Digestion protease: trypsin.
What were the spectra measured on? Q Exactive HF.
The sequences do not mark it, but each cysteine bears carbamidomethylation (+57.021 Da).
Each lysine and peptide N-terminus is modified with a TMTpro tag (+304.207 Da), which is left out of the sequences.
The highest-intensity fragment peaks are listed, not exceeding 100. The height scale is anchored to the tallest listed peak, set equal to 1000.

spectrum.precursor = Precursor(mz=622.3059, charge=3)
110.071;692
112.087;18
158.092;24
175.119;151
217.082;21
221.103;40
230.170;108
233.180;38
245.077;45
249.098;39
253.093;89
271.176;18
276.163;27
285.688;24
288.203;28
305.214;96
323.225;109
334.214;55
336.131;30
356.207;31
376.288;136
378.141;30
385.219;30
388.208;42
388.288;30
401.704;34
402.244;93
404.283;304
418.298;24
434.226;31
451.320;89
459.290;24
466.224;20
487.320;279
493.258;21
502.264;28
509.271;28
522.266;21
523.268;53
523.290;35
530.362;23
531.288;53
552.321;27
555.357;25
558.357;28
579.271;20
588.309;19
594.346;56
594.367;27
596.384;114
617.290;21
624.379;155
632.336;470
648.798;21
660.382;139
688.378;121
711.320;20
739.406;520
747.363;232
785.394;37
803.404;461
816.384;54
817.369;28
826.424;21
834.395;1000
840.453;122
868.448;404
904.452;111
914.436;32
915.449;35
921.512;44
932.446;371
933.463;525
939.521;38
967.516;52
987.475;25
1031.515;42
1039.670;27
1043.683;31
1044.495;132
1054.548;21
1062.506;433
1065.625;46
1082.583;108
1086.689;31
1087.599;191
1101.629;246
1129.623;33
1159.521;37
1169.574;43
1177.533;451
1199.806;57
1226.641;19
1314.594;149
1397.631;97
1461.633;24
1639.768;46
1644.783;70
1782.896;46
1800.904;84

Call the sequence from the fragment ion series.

At charge 3+, a precursor m/z of 622.3059 gives a neutral mass of 1863.896 Da.

y-ion ladder, read starting at the C-terminus, from H2O plus a proton (19.018):
y1 175.119: +156.101 = R
y2 288.203: +113.084 = L/I
y3 402.244: +114.041 = N
y4 531.288: +129.044 = E
y5 632.336: +101.048 = T
y6 747.363: +115.027 = D
y7 834.395: +87.032 = S
y8 933.463: +99.068 = V
y9 1062.506: +129.043 = E
y10 1177.533: +115.027 = D
y11 1314.594: +137.061 = H
y12 1461.633: +147.039 = M(+15.99)
Final y -> MH+: 403.27 = V with the terminal +304.21

b series, N-terminal end first, starting from the mass of a proton (1.007):
b1 404.283: +403.276 = V with the terminal +304.21
b3 688.378: +284.095 = a gap that fits H + M(+15.99) (order open)
b4 803.404: +115.026 = D
b5 932.446: +129.042 = E
b6 1031.515: +99.069 = V

The matched peptide reads VM(ox)HDEVSDTENIR and has a calculated mass of 1863.896 Da. Caveat: nothing in these steps tells L from I.

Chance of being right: 99%
Fragment annotation: 110.071 [imm(H)]; 112.087 [imm(R-NH3)]; 158.092 [y1-NH3]; 175.119 [y1]; 217.082 [internal DT]; 245.077 [internal DE]; 253.093 [internal HD]; 271.176 [y2-NH3]; 288.203 [y2]; 305.214 [whole tag]; 376.288 [a1]; 385.219 [y3-NH3]; 402.244 [y3]; 404.283 [b1]; 487.320 [b2-CH4SO]; 531.288 [y4]; 617.290 [b8²⁺]; 624.379 [b3-CH4SO]; 632.336 [y5]; 648.798 [y11-H2O²⁺]; 660.382 [a3]; 688.378 [b3]; 739.406 [b4-CH4SO]; 747.363 [y6]; 785.394 [b4-H2O]; 803.404 [b4]; 816.384 [y7-H2O]; 817.369 [y7-NH3]; 834.395 [y7]; 868.448 [b5-CH4SO]; 904.452 [a5]; 914.436 [b5-H2O]; 915.449 [y8-H2O]; 932.446 [b5]; 933.463 [y8]; 967.516 [b6-CH4SO]; 1031.515 [b6]; 1044.495 [y9-H2O]; 1054.548 [b7-CH4SO]; 1062.506 [y9]; 1159.521 [y10-H2O]; 1169.574 [b8-CH4SO]; 1177.533 [y10]; 1314.594 [y11]; 1397.631 [y12-CH4SO]; 1461.633 [y12]